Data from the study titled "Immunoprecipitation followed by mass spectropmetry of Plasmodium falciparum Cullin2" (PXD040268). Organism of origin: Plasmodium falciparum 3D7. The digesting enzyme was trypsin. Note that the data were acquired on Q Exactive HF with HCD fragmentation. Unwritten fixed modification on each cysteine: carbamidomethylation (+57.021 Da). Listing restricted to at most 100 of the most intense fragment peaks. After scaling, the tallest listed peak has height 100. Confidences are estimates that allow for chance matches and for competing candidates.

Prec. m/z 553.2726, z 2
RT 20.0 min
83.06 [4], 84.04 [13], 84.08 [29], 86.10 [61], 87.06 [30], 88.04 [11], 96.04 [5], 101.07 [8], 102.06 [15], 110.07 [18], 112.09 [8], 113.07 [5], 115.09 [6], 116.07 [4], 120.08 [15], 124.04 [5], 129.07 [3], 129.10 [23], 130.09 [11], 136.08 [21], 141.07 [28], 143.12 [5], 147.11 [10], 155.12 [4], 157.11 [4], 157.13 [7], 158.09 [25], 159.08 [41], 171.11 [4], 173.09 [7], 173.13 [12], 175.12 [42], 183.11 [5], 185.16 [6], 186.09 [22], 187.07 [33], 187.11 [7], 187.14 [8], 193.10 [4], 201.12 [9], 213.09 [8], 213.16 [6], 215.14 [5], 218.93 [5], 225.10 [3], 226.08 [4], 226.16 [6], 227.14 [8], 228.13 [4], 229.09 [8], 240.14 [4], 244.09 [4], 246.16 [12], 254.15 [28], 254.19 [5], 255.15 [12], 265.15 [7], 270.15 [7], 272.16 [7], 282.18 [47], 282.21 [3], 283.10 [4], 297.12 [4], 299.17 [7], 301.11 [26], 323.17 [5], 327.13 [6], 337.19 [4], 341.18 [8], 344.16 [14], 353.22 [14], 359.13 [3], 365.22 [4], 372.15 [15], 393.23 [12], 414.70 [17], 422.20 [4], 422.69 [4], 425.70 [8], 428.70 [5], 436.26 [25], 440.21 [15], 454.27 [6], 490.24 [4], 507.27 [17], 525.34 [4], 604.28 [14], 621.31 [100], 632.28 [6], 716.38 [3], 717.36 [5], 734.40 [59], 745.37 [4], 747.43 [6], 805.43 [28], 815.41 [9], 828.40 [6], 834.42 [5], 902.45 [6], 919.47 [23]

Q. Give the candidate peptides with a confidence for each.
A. GENAINNFAR
Posterior probability: 0.99

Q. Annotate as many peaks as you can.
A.
y5	621.31
Imm-L/I	86.10
y6	734.40
y1	175.12
a2	159.08
b2	187.07
Imm-N	87.06
y7	805.43
b3	301.11
y1-NH3	158.09
y8	919.47
int NA	186.09
y4	507.27
b4	372.15
Imm-F	120.08
Imm-E	102.06
a4	344.16
y5-NH3	604.28
Imm-E-H2O	84.04
y2	246.16
y3	393.23
Imm-R-NH3	112.09
int NN	229.09
int NAI	299.17
y8-NH3	902.45
y6-NH3	717.36
int EN-H2O	226.08
int EN	244.09
y4-NH3	490.24
int IN	228.13
b3-H2O	283.10
y1-H2O	157.11

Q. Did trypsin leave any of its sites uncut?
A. None.

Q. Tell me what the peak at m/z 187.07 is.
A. At m/z 187.07: b2, corresponding to the first 2 residues (GE), charge 1+.

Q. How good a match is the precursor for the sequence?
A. Theoretical m/z 553.2729; mass error -0.5 ppm.

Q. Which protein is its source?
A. 40S ribosomal protein S19 (PF3D7_0422400, Q8IFP2), residues 151 to 160.